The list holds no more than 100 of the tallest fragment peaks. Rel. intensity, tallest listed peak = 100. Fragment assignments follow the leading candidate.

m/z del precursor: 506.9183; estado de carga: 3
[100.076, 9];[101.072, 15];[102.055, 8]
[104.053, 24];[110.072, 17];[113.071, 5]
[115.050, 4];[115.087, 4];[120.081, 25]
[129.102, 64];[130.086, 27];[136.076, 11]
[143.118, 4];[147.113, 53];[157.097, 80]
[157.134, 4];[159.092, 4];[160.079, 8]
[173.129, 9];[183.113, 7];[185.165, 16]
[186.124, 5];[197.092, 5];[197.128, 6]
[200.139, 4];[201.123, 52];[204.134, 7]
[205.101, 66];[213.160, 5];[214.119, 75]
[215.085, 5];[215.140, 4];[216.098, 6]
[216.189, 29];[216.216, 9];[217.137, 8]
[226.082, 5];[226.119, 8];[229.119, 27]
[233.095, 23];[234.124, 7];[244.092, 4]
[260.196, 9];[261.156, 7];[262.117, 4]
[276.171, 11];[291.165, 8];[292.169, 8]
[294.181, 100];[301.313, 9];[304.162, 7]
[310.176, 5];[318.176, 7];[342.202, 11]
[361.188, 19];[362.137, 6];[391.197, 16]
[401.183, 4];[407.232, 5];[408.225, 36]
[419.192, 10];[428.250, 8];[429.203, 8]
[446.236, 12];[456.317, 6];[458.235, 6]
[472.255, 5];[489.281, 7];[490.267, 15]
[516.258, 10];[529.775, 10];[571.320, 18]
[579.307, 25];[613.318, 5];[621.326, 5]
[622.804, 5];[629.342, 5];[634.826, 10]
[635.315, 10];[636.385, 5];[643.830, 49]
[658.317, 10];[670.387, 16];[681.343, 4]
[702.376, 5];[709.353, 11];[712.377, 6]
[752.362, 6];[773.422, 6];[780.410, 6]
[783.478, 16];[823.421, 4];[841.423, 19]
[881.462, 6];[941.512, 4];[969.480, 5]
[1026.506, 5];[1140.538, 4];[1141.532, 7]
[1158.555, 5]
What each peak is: 147.113 (y1), 261.156 (y2), 318.176 (y3), 446.236 (y4), 658.317 (y6), 529.775 (y9²⁺), 579.307 (y10²⁺), 643.830 (y11²⁺), 709.353 (y12²⁺), 233.095 (b2), 362.137 (b3), 129.102 (y1-H2O), 130.086 (y1-NH3), 634.826 (y11-H2O²⁺), 635.315 (y11-NH3²⁺), 215.085 (b2-H2O), 205.101 (a2), 516.258 (EVMR internal), 101.072 (Q immonium), 102.055 (E immonium), 104.053 (M immonium)
Suggested sequence: TMEVMRLPDQGNK
Match confidence: near certain
Chemical formula: C62H107N19O21S2 | Error: +0.0 ppm | Backbone bonds with an ion: 9 of 12 | Protein: Large ribosomal subunit protein mL48 (Mrpl48, Q8JZS9) | Location: 130-142 | Order not fixed by the main ion series: M5-L7, P8-D9
Probably co-isolated: DILVLSSHK, 2+, precursor 506.30. Ions: 229.119 (b2), 342.202 (b3), 458.235 (y4), 571.320 (y5), 670.387 (y6), 783.478 (y7)

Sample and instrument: Biological source: Mus musculus. The sample: strain: C57BL/10J; extract: SDS lysate, MED FASP LysC and trypsin digest. The protein sample was treated with trypsin for digestion. Mass spectrometer: Q Exactive HF. Fragmentation method: HCD.